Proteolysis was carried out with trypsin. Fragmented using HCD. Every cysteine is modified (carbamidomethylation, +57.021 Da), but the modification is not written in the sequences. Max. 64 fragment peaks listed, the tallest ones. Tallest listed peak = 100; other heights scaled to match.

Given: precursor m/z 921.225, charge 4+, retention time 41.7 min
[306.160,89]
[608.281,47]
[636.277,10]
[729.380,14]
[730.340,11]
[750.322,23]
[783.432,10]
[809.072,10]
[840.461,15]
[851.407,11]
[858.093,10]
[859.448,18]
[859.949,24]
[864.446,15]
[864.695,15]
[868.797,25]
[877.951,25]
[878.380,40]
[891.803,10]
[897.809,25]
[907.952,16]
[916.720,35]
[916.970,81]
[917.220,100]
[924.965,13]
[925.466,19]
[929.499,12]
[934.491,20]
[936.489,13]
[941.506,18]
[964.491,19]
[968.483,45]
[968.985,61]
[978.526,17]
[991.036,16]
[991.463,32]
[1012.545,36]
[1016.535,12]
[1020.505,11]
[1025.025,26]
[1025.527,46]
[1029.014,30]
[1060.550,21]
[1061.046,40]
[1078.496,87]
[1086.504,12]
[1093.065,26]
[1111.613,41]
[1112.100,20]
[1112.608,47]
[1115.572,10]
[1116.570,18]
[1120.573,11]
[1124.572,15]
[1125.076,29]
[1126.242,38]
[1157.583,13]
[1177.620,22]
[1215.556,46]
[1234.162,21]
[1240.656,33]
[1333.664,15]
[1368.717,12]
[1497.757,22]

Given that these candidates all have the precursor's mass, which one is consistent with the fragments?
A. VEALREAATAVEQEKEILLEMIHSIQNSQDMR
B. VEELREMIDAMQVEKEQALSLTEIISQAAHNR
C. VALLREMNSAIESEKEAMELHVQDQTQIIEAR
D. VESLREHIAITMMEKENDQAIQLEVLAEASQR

Choose A, VEALREAATAVEQEKEILLEMIHSIQNSQDMR.

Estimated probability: 99%
What each peak is:
* 306.160 = y_2
* 636.277 = y_5
* 750.322 = y_6
* 878.380 = y_7
* 991.463 = y_8
* 1078.496 = y_9
* 1215.556 = y_10
* 608.281 = y_10++
* 730.340 = y_12++
* 851.407 = y_14++
* 907.952 = y_15++
* 964.491 = y_16++
* 1029.014 = y_17++
* 1093.065 = y_18++
* 1157.583 = y_19++
* 840.461 = b_8
* 941.506 = b_9
* 1012.545 = b_10
* 1111.613 = b_11
* 1240.656 = b_12
* 1368.717 = b_13
* 1497.757 = b_14
* 877.951 = b_16++
* 934.491 = b_17++
* 991.036 = b_18++
* 1112.100 = b_20++
* 1177.620 = b_21++
* 1234.162 = b_22++
* 868.797 = b_23+++
* 897.809 = b_24+++
* 1126.242 = b_30+++
* 1020.505 = y_17-NH3++
* 916.720 = precursor-H2O++++
* 916.970 = precursor-NH3++++
* 917.220 = precursor-NH3++++ M+1
* 1112.608 = b_20++ M+1